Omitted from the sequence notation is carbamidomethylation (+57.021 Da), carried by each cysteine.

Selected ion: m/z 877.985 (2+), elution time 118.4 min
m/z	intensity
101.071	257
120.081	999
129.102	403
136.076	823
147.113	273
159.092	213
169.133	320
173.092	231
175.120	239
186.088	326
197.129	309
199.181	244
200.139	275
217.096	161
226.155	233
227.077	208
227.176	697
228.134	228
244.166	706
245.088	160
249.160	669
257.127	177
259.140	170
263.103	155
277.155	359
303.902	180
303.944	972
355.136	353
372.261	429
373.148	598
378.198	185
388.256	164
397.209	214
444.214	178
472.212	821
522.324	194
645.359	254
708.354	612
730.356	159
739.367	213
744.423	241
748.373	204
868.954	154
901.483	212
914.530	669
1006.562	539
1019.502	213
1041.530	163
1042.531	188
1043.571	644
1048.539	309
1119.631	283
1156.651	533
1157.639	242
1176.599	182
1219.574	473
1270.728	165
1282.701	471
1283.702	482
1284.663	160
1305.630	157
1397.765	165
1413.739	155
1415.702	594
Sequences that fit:
- GQATQLLEGLVQELQK (90%)
Mods: none
Chemical formula: C76H131N21O26
Bonds covered: 9 of 15
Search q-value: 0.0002
Measured neutral mass: 1753.955 Da
Stretches of unproven order: G1-Q2, T4-L6, G9-L10, Q12-E13, L14-Q15
Assigned peaks: 101.071 Imm-Q | 129.102 y1-H2O | 147.113 y1 | 186.088 b2 | 257.127 b3 | 388.256 y3 | 645.359 y5 | 744.423 y6 | 914.530 y8 | 1043.571 y9 | 1156.651 y10

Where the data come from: The sample originates from Mus musculus. Experimental condition: genotype: wild type; health: healthy. The enzyme used for digestion was trypsin. MS/MS on Q Exactive HF-X, fragmentation by HCD.